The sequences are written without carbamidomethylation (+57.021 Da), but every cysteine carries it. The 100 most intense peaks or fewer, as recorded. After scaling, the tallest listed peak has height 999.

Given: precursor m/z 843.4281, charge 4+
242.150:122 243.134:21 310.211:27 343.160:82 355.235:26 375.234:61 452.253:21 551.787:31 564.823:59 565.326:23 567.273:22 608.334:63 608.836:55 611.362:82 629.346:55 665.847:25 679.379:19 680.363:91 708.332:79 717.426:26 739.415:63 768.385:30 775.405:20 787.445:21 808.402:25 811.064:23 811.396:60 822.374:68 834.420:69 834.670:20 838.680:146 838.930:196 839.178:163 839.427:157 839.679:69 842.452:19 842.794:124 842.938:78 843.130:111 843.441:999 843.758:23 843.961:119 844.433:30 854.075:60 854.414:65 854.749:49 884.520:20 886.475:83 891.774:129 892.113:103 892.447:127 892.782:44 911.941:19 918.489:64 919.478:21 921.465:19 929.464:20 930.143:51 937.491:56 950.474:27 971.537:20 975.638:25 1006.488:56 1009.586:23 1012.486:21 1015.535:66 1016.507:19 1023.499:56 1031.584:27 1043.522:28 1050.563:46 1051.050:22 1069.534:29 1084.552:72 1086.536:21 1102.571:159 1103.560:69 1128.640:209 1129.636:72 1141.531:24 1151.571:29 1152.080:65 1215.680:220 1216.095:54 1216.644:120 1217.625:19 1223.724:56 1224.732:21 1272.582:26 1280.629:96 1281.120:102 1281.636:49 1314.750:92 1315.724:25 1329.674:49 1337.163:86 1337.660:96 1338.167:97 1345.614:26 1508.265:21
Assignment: QLIDNILEESDIDRDGTINLSEFQHVISR isolated at M+1
Certainty: probable, 85%
Chemical formula: C144H233N41O52 | Calculated mass: 3368.6848 Da | Intensity explained: 47% | From protein: Calcium and integrin-binding protein 1 (CIB1, Q99828) | Location: 151-179 | Protein's organism: Homo sapiens | Precursor neutral mass: 3369.683 Da (M+1 peak) | Stretches of unproven order: Q1-L2, D4-N5, S10-D11, I12-I18, H25-V26, I27-R29
Peak assignments: 375.234 = y3 +ISR | 611.362 = y5 +HV | 739.415 = y6 +Q | 886.475 = y7 +F | 1015.535 = y8 +E | 1102.571 = y9 +S | 551.787 = y9²⁺ | 608.334 = y10²⁺ +L | 1329.674 = y11 +N | 1050.563 = y18²⁺ | 1151.571 = y20²⁺ +SD | 1216.095 = y21²⁺ +E | 811.064 = y21³⁺ | 1280.629 = y22²⁺ +E | 854.075 = y22³⁺ | 1337.163 = y23²⁺ +L | 891.774 = y23³⁺ | 929.464 = y24³⁺ +I | 1508.265 = y26²⁺ +DN | 1043.522 = y27³⁺ +I | 242.150 = b2 +QL | 355.235 = b3 +I | 1084.552 = y9-H2O | 452.253 = b4-H2O | 567.273 = b5-NH3 | 679.379 = b6-H2O | 680.363 = b6-NH3 | 1012.486 = b18-NH3²⁺ | 1069.534 = b19-NH3²⁺ | 838.680 = parent-H2O⁴⁺ | 838.930 = parent-NH3⁴⁺ | 243.134 = int. LE | 343.160 = int. IDN | 608.836 = y10²⁺ M+1 | 811.396 = y21³⁺ M+1 | 839.178 = parent-NH3⁴⁺ M+1 | 839.427 = parent-NH3⁴⁺ M+2 | 839.679 = parent-NH3⁴⁺ M+3 | 854.414 = y22³⁺ M+1 | 854.749 = y22³⁺ M+2 | 892.113 = y23³⁺ M+1 | 892.447 = y23³⁺ M+2 | 892.782 = y23³⁺ M+3 | 1152.080 = y20²⁺ M+1 | 1337.660 = y23²⁺ M+1 | 1338.167 = y23²⁺ M+2

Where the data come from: organism=Homo sapiens. Conditions of this sample: material: lung tissue; clinical group: lung adenocarcinoma tumor; method: nanoLC-MS/MS, Q Exactive Plus, data-dependent, label-free. Protease: trypsin. Which fragmentation method? HCD.